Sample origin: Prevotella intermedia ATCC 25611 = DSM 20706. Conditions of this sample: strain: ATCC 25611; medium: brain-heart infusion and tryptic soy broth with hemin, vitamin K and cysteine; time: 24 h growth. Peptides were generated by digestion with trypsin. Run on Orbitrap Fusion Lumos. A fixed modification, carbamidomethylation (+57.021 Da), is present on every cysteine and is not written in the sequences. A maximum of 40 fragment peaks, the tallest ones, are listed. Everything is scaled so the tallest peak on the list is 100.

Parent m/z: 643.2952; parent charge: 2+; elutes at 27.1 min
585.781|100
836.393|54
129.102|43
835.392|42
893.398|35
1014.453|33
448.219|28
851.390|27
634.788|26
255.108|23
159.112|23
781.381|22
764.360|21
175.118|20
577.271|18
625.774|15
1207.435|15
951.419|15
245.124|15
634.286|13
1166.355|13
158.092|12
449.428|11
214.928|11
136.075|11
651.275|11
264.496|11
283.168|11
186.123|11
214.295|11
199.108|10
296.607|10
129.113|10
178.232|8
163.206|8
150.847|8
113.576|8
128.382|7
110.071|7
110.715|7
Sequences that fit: {"DRYSELEMSR": 0.99}
Explained intensity: 45%; Backbone bonds with an ion: 7 of 9; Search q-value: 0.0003; Measured neutral mass: 1284.576 Da
Matched peaks:
585.781|100 = y9++
836.393|54 = unassigned
129.102|43 = unassigned
835.392|42 = unassigned
893.398|35 = b7+
1014.453|33 = y8+
448.219|28 = unassigned
851.390|27 = y7+
634.788|26 = unassigned
255.108|23 = b2-NH3+
159.112|23 = unassigned
781.381|22 = unassigned
764.360|21 = b6+
175.118|20 = y1+
577.271|18 = y9-NH3++
625.774|15 = unassigned
1207.435|15 = unassigned
951.419|15 = unassigned
245.124|15 = y2-NH3+
634.286|13 = precursor-H2O++
1166.355|13 = unassigned
158.092|12 = y1-NH3+
449.428|11 = unassigned
214.928|11 = unassigned
136.075|11 = imm Y
651.275|11 = b5+
264.496|11 = unassigned
283.168|11 = unassigned
186.123|11 = unassigned
214.295|11 = unassigned
199.108|10 = unassigned
296.607|10 = unassigned
129.113|10 = imm R
178.232|8 = unassigned
163.206|8 = unassigned
150.847|8 = unassigned
113.576|8 = unassigned
128.382|7 = unassigned
110.071|7 = unassigned
110.715|7 = unassigned